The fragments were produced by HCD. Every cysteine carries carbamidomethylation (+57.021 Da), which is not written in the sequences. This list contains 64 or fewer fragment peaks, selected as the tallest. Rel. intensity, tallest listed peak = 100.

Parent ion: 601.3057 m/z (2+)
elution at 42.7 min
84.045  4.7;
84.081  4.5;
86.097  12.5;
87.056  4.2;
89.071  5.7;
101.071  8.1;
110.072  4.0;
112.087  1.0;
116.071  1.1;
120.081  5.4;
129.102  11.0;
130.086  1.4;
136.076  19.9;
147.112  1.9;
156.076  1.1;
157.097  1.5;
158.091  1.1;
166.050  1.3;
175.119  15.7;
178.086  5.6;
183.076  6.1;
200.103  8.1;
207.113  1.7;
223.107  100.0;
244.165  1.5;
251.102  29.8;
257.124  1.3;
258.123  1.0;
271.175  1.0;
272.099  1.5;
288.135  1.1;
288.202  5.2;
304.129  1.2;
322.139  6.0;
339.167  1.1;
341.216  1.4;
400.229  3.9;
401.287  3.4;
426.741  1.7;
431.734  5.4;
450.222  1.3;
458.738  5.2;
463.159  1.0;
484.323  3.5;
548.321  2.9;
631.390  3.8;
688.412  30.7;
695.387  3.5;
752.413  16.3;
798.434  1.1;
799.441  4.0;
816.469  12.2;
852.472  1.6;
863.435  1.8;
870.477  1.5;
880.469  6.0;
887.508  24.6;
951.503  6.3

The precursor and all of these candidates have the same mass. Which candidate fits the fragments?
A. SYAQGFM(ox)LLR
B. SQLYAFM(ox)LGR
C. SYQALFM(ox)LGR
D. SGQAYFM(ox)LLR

Best fit: A
Matched b and y ion counts: 10 for A, 1 for B, 4 for C and 5 for D.

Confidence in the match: 99%
Peak assignments:
ion	m/z
Q-NH3 immonium	84.045
L/I immonium	86.097
Q immonium	101.071
R-NH3 immonium	112.087
F immonium	120.081
Y immonium	136.076
y1-NH3	158.091
y1	175.119
internal AQ	200.103
a2	223.107
b2	251.102
internal AQG	257.124
y2-NH3	271.175
y2	288.202
b3-H2O	304.129
b3	322.139
y3	401.287
y4-CH4SO	484.323
y4	548.321
y5-CH4SO	631.390
y6-CH4SO	688.412
y5	695.387
y6	752.413
y7-CH4SO	816.469
y7-NH3	863.435
y7	880.469
y8-CH4SO	887.508
y8	951.503